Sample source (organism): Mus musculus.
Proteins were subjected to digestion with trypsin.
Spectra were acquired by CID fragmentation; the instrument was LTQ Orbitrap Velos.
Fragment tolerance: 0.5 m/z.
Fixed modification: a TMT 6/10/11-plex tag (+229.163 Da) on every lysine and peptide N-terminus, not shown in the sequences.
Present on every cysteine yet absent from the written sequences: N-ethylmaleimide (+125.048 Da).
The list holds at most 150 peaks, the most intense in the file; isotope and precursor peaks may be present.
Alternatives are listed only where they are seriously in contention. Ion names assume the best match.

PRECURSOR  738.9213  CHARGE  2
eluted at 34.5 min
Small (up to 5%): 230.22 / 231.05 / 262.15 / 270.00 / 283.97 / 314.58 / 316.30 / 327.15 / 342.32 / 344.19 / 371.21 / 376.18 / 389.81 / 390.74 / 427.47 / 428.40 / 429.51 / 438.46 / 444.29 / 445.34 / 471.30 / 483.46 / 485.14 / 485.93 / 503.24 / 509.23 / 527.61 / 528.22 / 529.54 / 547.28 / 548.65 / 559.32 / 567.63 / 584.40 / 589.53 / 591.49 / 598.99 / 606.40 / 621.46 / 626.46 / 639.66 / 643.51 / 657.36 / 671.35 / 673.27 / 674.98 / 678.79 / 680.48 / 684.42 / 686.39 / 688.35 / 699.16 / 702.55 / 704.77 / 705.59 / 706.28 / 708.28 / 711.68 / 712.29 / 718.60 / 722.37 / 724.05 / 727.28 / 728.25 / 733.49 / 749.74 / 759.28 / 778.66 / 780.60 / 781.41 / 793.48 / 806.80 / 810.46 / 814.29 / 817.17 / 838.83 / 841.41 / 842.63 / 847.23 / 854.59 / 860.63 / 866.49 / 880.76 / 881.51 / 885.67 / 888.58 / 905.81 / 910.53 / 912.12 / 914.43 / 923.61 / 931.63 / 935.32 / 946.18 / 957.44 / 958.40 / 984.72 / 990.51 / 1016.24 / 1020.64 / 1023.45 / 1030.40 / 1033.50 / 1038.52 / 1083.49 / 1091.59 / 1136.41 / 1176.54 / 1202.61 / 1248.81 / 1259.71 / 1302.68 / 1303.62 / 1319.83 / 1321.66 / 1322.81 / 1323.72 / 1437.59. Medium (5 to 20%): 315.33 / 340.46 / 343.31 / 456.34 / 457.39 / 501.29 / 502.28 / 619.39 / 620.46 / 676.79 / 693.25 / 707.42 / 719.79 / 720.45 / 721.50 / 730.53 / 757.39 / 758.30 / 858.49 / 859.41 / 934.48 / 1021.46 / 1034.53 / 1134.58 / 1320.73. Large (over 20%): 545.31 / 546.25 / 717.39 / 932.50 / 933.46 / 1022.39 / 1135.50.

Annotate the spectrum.
444.29,y4
545.31,y5 +T
757.39,y7 +PD
858.49,y8 +T
1021.46,y9 +Y
1134.58,y10 +L
343.31,b1 +I
456.34,b2 +L
619.39,b3 +Y
720.45,b4 +T
932.50,b6 +PD
1033.50,b7 +T
1302.68,b10 +PAT
528.22,y5-NH3
502.28,y9-H2O++
315.33,a1
428.40,a2
457.39,b2 isotope

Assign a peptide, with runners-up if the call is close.
ILYTPDTPATR - secure, 99%

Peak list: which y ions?
y4, y5, y7, y8, y9 and y10.